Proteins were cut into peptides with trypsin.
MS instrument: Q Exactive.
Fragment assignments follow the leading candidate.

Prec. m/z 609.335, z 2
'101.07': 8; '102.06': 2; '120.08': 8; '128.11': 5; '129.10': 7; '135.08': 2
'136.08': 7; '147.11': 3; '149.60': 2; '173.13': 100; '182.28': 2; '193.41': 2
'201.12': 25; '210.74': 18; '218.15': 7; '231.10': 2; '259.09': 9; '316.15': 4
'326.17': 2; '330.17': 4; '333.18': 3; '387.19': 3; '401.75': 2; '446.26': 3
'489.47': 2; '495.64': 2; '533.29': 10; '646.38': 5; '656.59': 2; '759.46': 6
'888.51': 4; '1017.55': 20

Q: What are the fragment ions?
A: {"147.11": "y1", "218.15": "y2", "333.18": "y3", "446.26": "y4", "533.29": "y5", "646.38": "y6", "759.46": "y7", "888.51": "y8", "1017.55": "y9", "201.12": "b2", "330.17": "b3", "129.10": "y1-H2O", "316.15": "y3-NH3", "173.13": "a2", "231.10": "internal EE-CO", "259.09": "internal EE", "102.06": "immonium E"}

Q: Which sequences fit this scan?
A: TVEELISLDAK (prob. 99%)

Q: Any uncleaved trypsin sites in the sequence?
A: The peptide contains none.

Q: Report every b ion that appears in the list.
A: b2 and b3.

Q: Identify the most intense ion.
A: Peak m/z 173.13 -> a2: the first 2 residues (TV), charge 1+, minus CO.